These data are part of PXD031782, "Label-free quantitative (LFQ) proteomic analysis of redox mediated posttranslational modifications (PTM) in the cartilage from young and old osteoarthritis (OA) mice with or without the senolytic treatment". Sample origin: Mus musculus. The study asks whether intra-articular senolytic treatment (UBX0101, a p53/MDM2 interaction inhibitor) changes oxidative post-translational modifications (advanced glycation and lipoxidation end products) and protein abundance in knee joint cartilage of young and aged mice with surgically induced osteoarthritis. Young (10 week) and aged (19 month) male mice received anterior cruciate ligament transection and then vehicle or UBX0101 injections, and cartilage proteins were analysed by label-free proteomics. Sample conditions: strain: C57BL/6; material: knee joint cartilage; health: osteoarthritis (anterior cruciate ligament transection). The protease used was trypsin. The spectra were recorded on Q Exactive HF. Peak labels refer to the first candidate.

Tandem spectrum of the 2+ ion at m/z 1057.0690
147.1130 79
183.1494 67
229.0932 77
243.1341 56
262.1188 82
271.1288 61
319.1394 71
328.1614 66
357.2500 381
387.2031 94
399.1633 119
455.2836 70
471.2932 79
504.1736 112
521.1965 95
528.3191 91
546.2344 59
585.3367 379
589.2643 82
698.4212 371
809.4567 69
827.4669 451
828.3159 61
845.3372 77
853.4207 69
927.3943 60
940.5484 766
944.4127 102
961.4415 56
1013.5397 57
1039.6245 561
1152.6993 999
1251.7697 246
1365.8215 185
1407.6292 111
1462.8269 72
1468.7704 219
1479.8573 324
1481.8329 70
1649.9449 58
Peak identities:
- 147.1130: y1+
- 229.0932: NN internal
- 243.1341: IE internal
- 262.1188: FN internal
- 319.1394: FNG internal
- 328.1614: NNV internal
- 357.2500: y3+
- 471.2932: y4+
- 504.1736: b5-NH3+
- 521.1965: b5+
- 528.3191: y5+
- 585.3367: y6+
- 698.4212: y7+
- 809.4567: y8-H2O+
- 827.4669: y8+
- 845.3372: b8-NH3+
- 940.5484: y9+
- 944.4127: b9-NH3+
- 961.4415: b9+
- 1039.6245: y10+
- 1152.6993: y11+
- 1251.7697: y12+
- 1365.8215: y13+
- 1462.8269: y14-NH3+
- 1479.8573: y14+
Sequences that fit:
1. SDFNGLNNVLVIELGGNPLK, 99%
Modifications: none | Calculated mass: 2112.1215 Da | Cleavages seen: 14 of 19 | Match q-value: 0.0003 | From protein: Decorin (Dcn, P28654) | Residues: 163-182 | Organism: Mus musculus